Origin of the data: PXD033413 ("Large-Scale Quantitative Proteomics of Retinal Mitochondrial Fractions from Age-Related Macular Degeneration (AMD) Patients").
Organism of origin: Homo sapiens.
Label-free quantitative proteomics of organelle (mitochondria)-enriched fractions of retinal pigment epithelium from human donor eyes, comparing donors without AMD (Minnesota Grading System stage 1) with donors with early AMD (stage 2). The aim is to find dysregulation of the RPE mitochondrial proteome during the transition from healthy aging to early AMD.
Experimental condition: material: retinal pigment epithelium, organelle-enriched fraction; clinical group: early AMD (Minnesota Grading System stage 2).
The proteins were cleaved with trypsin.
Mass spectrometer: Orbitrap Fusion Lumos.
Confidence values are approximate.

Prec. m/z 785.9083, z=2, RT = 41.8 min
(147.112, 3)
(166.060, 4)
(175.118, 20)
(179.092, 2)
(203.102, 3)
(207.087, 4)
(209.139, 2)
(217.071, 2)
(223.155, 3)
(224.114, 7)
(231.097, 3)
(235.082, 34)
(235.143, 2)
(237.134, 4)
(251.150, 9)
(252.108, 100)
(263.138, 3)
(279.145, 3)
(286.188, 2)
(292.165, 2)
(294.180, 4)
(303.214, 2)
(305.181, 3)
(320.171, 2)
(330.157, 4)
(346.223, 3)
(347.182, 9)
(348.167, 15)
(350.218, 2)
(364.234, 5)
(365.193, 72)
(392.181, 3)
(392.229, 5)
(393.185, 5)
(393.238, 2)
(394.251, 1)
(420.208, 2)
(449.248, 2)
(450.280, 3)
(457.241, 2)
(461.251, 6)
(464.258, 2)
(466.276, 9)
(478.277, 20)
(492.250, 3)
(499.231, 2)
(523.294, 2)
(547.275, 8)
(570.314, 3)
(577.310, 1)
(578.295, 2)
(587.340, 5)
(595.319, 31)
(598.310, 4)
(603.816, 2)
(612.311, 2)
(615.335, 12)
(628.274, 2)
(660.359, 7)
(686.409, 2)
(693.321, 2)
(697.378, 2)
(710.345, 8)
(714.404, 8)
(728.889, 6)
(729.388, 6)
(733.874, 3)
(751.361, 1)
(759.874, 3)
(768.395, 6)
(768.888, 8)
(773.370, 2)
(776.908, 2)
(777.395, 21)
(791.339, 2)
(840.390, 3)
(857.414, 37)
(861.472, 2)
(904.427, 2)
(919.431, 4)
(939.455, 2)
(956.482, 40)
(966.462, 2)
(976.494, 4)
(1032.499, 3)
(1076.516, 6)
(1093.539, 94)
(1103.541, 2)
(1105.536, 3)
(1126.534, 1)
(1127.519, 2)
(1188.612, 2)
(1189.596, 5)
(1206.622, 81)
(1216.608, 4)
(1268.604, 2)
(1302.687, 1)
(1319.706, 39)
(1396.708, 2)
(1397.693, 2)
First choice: NHLLHVFDEYKR
Probability correct: 99%
Molecular formula: C72H107N21O19 | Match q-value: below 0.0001 | Protein match: Annexin A4 (ANXA4, P09525) | Protein's organism: Homo sapiens | Residues whose order the peaks leave open: none
Peak assignments: {"175.118": "y1+", "209.139": "internal HV-CO", "223.155": "internal HL-CO", "224.114": "a2+", "235.082": "b2-NH3+", "237.134": "internal HV", "251.150": "internal HL", "252.108": "b2+", "286.188": "y2-NH3+", "292.165": "internal YK", "303.214": "y2+", "347.182": "b3-H2O+", "348.167": "b3-NH3+", "350.218": "internal LHV", "364.234": "internal HLL", "365.193": "b3+", "420.208": "y6-H2O++", "449.248": "y3-NH3+", "450.280": "a4+", "461.251": "b4-NH3+", "466.276": "y3+", "478.277": "b4+", "499.231": "internal HVFD", "547.275": "y8++", "577.310": "y4-H2O+", "578.295": "y4-NH3+", "587.340": "a5+", "595.319": "y4+", "598.310": "b5-NH3+", "603.816": "y9++", "615.335": "b5+", "660.359": "y10++", "686.409": "a6+", "693.321": "y5-NH3+", "697.378": "b6-NH3+", "710.345": "y5+", "714.404": "b6+", "728.889": "y11++", "729.388": "y11++ iso1", "776.908": "p-H2O++", "777.395": "p-NH3++", "840.390": "y6-NH3+", "857.414": "y6+", "861.472": "b7+", "939.455": "y7-NH3+", "956.482": "y7+", "976.494": "b8+", "1076.516": "y8-NH3+", "1093.539": "y8+", "1105.536": "b9+", "1188.612": "y9-H2O+", "1189.596": "y9-NH3+", "1206.622": "y9+", "1268.604": "b10+", "1302.687": "y10-NH3+", "1319.706": "y10+", "1396.708": "b11+"}